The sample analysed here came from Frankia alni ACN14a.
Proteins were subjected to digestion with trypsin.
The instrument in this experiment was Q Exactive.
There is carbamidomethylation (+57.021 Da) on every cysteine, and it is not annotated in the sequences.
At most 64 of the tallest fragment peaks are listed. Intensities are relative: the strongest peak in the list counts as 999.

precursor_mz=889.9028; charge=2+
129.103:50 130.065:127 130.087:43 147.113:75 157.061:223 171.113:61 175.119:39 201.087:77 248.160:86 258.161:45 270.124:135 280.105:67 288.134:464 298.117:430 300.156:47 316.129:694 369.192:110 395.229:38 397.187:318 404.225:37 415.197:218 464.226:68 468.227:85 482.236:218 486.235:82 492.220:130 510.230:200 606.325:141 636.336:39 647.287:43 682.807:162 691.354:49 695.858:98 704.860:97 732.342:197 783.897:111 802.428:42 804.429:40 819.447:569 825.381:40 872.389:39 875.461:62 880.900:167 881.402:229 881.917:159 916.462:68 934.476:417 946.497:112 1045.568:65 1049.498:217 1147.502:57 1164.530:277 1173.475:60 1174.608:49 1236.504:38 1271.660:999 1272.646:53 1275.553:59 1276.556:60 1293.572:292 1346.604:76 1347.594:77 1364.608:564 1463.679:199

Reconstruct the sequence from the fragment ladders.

The precursor m/z of 889.9028 at charge 2+ translates to a neutral mass of 1777.791 Da.

y ladder from the C-terminus, baseline water + proton = 19.018:
y1 147.113: +128.095 = K
y2 248.160: +101.047 = T
y3 395.229: +147.069 = F
y5 606.325: +211.096 = perhaps N + P (order unknown)
y7 819.447: +213.122 = perhaps G + R, or N + V (order unknown)
y8 934.476: +115.029 = tentatively D
y9 1049.498: +115.022 = D
y10 1164.530: +115.032 = D
y11 1293.572: +129.042 = E
y12 1364.608: +71.036 = A
y13 1463.679: +99.071 = V
Taking the last y ion from MH+ leaves 315.12 = perhaps E + W (order unknown)

Reading the b ions from the N-terminus, with a proton (1.007) as the start:
b2 316.129: +315.122 = perhaps E + W (order unknown)
b3 415.197: +99.068 = V
b4 486.235: +71.038 = A
b 1173.475: +687.240 = residues not identified by this step

Putting the steps together: <315.122>VAEDD<115.029><213.122><211.096>FTK. This is not a full sequence.

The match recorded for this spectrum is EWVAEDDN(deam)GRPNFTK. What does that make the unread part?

315.122 Da is EW, whose residues add up to 315.122.
115.029 Da is N(deam), whose residues add up to 115.027.
213.122 Da is GR, whose residues add up to 213.123.
211.096 Da is PN, whose residues add up to 211.096.
Calculated mass 1777.791 Da; observed 1777.791 Da.

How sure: very strong
Annotated peaks:
316.13 b2
819.45 y7
1364.61 y12
288.13 a2
298.12 b2-H2O
934.48 y8
397.19 b3-H2O
1293.57 y11
1164.53 y10
881.40 prec-H2O++ isotope
415.20 b3
1049.50 y9
1463.68 y13
732.34 y13++
880.90 prec-H2O++
682.81 y12++
606.33 y5
248.16 y2
468.23 b4-H2O
486.24 b4
201.09 internal-AE
1346.60 y12-H2O
147.11 y1
916.46 y8-H2O
171.11 internal-VA
1276.56 y11-H2O isotope
1173.48 b10
1275.55 y11-H2O
1147.50 y10-NH3
129.10 y1-H2O
300.16 internal-VAE
130.09 y1-NH3
647.29 y11++
802.43 y7-NH3
825.38 y14++
395.23 y3